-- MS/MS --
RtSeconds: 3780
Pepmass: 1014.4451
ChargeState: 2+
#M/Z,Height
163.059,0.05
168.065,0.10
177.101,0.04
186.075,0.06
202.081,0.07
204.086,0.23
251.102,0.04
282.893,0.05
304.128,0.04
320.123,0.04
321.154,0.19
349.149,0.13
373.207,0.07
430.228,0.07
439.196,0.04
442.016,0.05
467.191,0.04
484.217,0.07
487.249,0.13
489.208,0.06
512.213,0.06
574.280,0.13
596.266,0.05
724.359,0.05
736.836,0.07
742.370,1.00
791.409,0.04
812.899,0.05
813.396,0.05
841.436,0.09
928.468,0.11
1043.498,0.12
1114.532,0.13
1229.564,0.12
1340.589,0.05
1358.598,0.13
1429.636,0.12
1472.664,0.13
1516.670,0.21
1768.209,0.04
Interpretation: SGGFYSAEDADSVPASGGPEK
Reliability: near certain, 99%
Competing matches: n/a
Formula: C86H126N22O35 | Calculated monoisotopic mass: 2026.8756 Da | Matched intensity: 72% | Backbone bonds with an ion: 15 of 20 | From protein: Spermatosis associated 20 (SPATA20, A0A671Y9M6) | Measured neutral mass: 2026.876 Da | Residues the ladder does not order: S1-G3, P14-A15, P19-K21
Peak annotations:
- 373.207: y3
- 430.228: y4
- 487.249: y5
- 574.280: y6
- 742.370: y8
- 841.436: y9
- 928.468: y10
- 1043.498: y11
- 1114.532: y12
- 1229.564: y13
- 1358.598: y14
- 1429.636: y15
- 1516.670: y16
- 202.081: b3
- 349.149: b4
- 512.213: b5
- 724.359: y8-H2O
- 1340.589: y14-H2O
- 321.154: a4
- 484.217: a5
- 251.102: int YS

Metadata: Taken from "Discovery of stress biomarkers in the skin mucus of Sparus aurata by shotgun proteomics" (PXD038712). Species: Sparus aurata. Recorded for this sample: material: skin mucus; treatment: hypoxia. Peptides were produced with trypsin as the protease. Tandem mass spectra were obtained on Q Exactive.